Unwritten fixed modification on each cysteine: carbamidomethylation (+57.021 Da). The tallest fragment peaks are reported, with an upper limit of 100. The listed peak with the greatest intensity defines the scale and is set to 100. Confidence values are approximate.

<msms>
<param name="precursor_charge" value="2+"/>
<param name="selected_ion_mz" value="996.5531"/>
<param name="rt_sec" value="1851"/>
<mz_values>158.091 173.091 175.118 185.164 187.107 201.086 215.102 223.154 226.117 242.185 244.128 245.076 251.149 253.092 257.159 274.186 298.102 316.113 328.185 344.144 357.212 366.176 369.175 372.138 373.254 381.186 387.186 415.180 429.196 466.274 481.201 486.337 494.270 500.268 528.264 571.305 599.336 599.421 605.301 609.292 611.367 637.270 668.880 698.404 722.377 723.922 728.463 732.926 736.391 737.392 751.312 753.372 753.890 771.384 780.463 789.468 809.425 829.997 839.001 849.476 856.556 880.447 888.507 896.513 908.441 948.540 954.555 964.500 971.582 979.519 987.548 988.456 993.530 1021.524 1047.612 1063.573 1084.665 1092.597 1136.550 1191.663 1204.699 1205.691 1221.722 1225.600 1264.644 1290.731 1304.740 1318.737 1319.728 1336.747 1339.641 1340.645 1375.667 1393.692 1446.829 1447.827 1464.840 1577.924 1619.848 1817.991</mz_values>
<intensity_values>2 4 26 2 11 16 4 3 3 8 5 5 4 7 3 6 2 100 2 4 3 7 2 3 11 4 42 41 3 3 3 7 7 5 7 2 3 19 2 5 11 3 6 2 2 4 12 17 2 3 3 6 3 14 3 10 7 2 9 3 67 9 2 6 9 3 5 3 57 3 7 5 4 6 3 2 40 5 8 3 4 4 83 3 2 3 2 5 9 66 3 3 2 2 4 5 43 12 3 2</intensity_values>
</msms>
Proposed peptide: AEDVIKDHIDKELIVVR
Match probability: 0.99
Precursor error: -6.8 ppm
Matched intensity: 90%
Taxon: Flavobacterium johnsoniae
Measured neutral mass: 1991.092 Da
Ion assignments:
y1-17	158.091
a2	173.091
y1	175.118
int. DV-28	187.107
b2	201.086
int. DV	215.102
int. HI-28	223.154
int. IK	242.185
int. KD	244.128
int. ED	245.076
int. HI	251.149
int. DH	253.092
y2-17	257.159
y2	274.186
b3-18	298.102
b3	316.113
int. DVI	328.185
int. EDV	344.144
int. IKD	357.212
int. DHI	366.176
y3	373.254
int. KDH	381.186
a4	387.186
b4	415.180
int. DHID	481.201
y4	486.337
int. IKDH	494.270
a5	500.268
b5	528.264
y5	599.421
y10^2	611.367
y11^2	668.880
y12-18^2	723.922
y6	728.463
y12^2	732.926
b7-18	753.372
b13^2	753.890
b7	771.384
y13-18^2	780.463
y13^2	789.468
y14-18^2	829.997
y14^2	839.001
y7	856.556
a8	880.447
y15^2	896.513
b8	908.441
y8-17	954.555
y8	971.582
prec-18^2	987.548
a9	993.530
b9	1021.524
y9	1084.665
b10	1136.550
y10-17	1204.699
y10	1221.722
b11	1264.644
y11-18	1318.737
y11-17	1319.728
y11	1336.747
b12-18	1375.667
b12	1393.692
y12-18	1446.829
y12-17	1447.827
y12	1464.840
y13	1577.924
b14	1619.848
b16	1817.991

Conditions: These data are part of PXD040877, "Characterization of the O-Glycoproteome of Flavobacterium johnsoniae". Sample species: Flavobacterium johnsoniae UW101. Recorded for this sample: strain: UW101; material: soluble fraction; extract: SDS-PAGE gel bands, trypsin digest. Protein cleavage by trypsin. Instrument used: Orbitrap Fusion Lumos.